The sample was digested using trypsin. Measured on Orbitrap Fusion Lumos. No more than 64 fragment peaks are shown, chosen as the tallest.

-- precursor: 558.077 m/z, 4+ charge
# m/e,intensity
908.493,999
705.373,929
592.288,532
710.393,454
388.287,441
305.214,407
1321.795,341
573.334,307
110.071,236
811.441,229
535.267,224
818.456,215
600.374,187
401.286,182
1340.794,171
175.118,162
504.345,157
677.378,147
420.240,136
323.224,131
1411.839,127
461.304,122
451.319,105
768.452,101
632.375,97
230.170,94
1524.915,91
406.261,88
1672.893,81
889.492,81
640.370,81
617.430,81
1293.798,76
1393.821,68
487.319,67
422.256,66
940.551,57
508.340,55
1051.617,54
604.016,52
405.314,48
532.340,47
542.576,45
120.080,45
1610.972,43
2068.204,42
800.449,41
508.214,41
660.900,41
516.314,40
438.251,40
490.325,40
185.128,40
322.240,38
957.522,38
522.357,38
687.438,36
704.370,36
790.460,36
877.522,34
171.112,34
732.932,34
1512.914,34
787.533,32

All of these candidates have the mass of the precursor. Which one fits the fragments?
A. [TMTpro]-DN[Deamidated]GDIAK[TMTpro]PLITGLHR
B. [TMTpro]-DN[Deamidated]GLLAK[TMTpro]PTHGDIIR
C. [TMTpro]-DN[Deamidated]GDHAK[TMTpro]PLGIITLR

Choice B, [TMTpro]-DN[Deamidated]GLLAK[TMTpro]PTHGDIIR.

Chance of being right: 0.99
Matched peaks: immonium H (110.071) | int GL (171.112) | y(1) (175.118) | int LA (185.128) | whole tag (305.214) | y(3) (401.286) | b(1) (420.240) | int AK[TMTpro] (504.345) | int PTHGD (508.214) | y(4) (516.314) | b(2) (535.267) | y(5) (573.334) | b(3) (592.288) | y(14)^3 (604.016) | int LAK[TMTpro] (617.430) | a(4) (677.378) | b(4) (705.373) | y(6) (710.393) | a(5) (790.460) | b(5)-H2O (800.449) | y(7) (811.441) | b(5) (818.456) | b(6) (889.492) | y(8) (908.493) | a(7) (1293.798) | b(7) (1321.795) | y(9) (1340.794) | y(10)-H2O (1393.821) | y(10) (1411.839) | y(11) (1524.915)